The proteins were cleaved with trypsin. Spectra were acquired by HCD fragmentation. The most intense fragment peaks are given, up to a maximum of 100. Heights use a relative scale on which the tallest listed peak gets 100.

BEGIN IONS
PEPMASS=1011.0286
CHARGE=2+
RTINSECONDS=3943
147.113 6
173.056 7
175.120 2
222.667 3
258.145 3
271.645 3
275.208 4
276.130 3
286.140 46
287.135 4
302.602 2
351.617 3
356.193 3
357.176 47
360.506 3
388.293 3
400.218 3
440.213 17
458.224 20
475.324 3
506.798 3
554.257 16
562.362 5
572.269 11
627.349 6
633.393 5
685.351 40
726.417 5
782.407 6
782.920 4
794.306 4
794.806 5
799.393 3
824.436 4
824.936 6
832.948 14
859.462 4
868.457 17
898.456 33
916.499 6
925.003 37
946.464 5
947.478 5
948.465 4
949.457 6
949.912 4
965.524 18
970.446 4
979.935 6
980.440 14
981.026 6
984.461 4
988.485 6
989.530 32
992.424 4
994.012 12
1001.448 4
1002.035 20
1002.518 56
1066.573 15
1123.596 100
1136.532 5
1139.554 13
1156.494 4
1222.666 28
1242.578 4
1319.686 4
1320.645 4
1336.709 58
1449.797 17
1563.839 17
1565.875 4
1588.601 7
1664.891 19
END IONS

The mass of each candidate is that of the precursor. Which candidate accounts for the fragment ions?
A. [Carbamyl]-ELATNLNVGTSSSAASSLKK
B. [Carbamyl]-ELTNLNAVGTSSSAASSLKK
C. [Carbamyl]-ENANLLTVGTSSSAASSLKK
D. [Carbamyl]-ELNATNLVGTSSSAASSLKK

[Carbamyl]-ELATNLNVGTSSSAASSLKK, labeled A. Ion types: b and y; matched: 25 for A, 16 for B, 14 for C and 18 for D.

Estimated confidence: 99%
Peak identities:
- y1, 147.113
- b1, 173.056
- a2, 258.145
- y2, 275.208
- b2, 286.140
- internal-ATN, 287.135
- b3, 357.176
- y3, 388.293
- internal-LATN, 400.218
- b4-H2O, 440.213
- b4, 458.224
- y4, 475.324
- b5-H2O, 554.257
- y5, 562.362
- b5, 572.269
- y6, 633.393
- b6, 685.351
- b7, 799.393
- y17-NH3^2, 824.436
- y17-NH3^2 iso1, 824.936
- y17^2, 832.948
- y18-H2O^2, 859.462
- y18^2, 868.457
- b8, 898.456
- y19-NH3^2, 916.499
- y19^2, 925.003
- y10, 965.524
- prec-H2O^2, 1002.035
- prec-NH3^2, 1002.518
- y11, 1066.573
- y12, 1123.596
- y13, 1222.666
- y14-NH3, 1319.686
- y14, 1336.709
- y15, 1449.797
- y16, 1563.839
- y17, 1664.891